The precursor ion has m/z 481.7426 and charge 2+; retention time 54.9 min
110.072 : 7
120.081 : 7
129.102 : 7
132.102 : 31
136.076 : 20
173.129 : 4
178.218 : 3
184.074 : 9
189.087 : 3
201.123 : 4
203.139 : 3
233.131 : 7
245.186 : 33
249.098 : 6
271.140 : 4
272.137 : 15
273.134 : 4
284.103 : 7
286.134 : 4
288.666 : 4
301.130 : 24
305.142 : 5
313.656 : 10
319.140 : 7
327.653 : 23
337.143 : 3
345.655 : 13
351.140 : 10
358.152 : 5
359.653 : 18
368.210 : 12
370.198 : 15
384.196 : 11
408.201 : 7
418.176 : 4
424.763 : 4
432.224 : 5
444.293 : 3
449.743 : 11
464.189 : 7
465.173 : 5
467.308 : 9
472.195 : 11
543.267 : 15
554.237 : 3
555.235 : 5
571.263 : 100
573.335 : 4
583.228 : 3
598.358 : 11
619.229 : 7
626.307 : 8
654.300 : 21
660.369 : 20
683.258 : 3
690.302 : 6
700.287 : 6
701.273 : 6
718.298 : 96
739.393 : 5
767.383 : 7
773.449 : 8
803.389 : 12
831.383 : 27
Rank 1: YHGNVM[Oxidation]LL
Confidence: firm
Modified residues: oxidation on M6
Elemental formula: C43H67N11O12S
Share of listed intensity explained: 65%
Bonds covered: 6 of 7
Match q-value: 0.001
Source protein: Fatty acid synthase (FASN, P49327)
Residues: 2439-2446
Protein's organism: Homo sapiens
Neutral mass: 961.471 Da
Stretches of unproven order: Y1-H2
Fragment ions:
immonium H: 110.07
y1: 132.10
immonium Y: 136.08
y2: 245.19
GNV internal: 271.14
a2: 273.13
b5++: 286.13
b2: 301.13
b6-NH3++: 351.14
b3: 358.15
b6++: 359.65
HGNV internal: 408.20
GNVM[Oxidation] internal: 418.18
precursor-CH4SO++: 449.74
b4: 472.20
a5: 543.27
b5-NH3: 554.24
b5: 571.26
y6-CH4SO: 598.36
b6-CH4SO: 654.30
a6: 690.30
b6-H2O: 700.29
b6-NH3: 701.27
b6: 718.30
b7-CH4SO: 767.38
a7: 803.39
b7: 831.38

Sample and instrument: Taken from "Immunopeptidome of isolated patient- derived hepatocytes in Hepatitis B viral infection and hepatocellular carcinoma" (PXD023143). The sample originates from Homo sapiens. No protease was used to prepare these peptides. The peptide ions were fragmented by HCD; the mass spectrometer was Orbitrap Fusion Lumos.